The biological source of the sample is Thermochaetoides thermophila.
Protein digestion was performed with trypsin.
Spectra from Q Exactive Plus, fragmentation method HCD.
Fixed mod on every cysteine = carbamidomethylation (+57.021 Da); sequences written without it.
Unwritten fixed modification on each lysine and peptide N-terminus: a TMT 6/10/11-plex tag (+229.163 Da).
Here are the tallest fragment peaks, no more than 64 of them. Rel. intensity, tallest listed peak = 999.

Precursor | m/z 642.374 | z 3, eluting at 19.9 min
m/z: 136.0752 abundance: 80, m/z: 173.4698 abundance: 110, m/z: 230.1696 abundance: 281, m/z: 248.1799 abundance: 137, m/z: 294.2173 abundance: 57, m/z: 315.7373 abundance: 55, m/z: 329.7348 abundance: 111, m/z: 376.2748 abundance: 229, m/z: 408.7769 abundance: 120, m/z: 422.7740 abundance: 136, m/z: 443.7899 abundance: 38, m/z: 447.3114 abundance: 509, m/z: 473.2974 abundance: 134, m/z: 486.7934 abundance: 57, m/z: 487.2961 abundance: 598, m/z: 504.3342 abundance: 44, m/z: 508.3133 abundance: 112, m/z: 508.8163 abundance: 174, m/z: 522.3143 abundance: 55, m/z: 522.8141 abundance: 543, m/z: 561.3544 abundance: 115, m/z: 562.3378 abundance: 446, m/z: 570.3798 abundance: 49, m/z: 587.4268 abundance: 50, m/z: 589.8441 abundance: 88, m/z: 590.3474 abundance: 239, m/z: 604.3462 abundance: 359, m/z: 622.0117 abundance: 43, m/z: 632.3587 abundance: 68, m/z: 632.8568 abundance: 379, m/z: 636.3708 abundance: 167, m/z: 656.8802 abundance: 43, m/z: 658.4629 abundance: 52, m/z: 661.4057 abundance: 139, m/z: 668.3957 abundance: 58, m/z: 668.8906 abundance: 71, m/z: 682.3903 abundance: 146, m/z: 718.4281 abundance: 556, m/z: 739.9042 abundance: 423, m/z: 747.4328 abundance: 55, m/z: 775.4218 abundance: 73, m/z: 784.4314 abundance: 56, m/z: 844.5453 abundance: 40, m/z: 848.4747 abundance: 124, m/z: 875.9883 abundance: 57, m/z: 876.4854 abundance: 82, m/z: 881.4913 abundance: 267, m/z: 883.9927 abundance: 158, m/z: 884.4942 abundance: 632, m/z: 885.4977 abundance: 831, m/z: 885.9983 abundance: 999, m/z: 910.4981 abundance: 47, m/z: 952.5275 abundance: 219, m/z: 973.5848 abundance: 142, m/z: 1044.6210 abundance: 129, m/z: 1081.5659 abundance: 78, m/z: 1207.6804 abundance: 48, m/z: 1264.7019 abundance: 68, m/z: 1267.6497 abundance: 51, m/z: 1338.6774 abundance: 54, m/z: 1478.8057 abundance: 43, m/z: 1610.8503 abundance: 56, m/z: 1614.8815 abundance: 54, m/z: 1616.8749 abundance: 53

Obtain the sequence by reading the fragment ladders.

The precursor's neutral mass is 1924.100 Da, given m/z 642.374 and charge 3+.

Beginning at water plus a proton (19.018), read the y ions from the C-terminus:
y1 376.2748: +357.2570 = K(+229.16)
y2 447.3114: +71.0366 = A
y3 562.3378: +115.0264 = D
y4 661.4057: +99.0679 = V
y5 718.4281: +57.0224 = G
y6 881.4913: +163.0632 = Y
y7 952.5275: +71.0362 = A
y8 1081.5659: +129.0384 = E
y9 1267.6497: +186.0838 = W
y10 1338.6774: +71.0277 = A
Beyond the last y ion, up to the whole peptide (MH+): 586.43 = K(+229.16) with the terminal +229.16

b series, read from the N-terminus, starting from a proton (1.007):
b1 587.4268: +586.4195 = K(+229.16) with the terminal +229.16
b2 658.4629: +71.0361 = A
b3 844.5453: +186.0824 = W
b4 973.5848: +129.0395 = E
b5 1044.6210: +71.0362 = A
b6 1207.6804: +163.0594 = Y
b7 1264.7019: +57.0215 = G
b9 1478.8057: +214.1038 = a gap that may be D + V (this step gives no order)
Gap from the last b ion to MH+ - H2O: 428.29 = a gap that may be A + K(+229.16) (this step gives no order)

Answer: the peptide is KAWEAYGVDAK, with calculated mass 1924.103 Da.

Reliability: firm
Fragment annotation:
| m/z | ion |
|---|---|
| 136.0752 | immonium Y |
| 230.1696 | intact tag |
| 294.2173 | b1(2+) |
| 329.7348 | b2(2+) |
| 376.2748 | y1 |
| 422.7740 | b3(2+) |
| 447.3114 | y2 |
| 487.2961 | b4(2+) |
| 522.8141 | b5(2+) |
| 562.3378 | y3 |
| 587.4268 | b1 |
| 604.3462 | b6(2+) |
| 632.8568 | b7(2+) |
| 636.3708 | precursor-18(3+) |
| 658.4629 | b2 |
| 661.4057 | y4 |
| 682.3903 | b8(2+) |
| 718.4281 | y5 |
| 739.9042 | b9(2+) |
| 775.4218 | b10(2+) |
| 844.5453 | b3 |
| 881.4913 | y6 |
| 952.5275 | y7 |
| 973.5848 | b4 |
| 1044.6210 | b5 |
| 1081.5659 | y8 |
| 1207.6804 | b6 |
| 1264.7019 | b7 |
| 1267.6497 | y9 |
| 1338.6774 | y10 |
| 1478.8057 | b9 |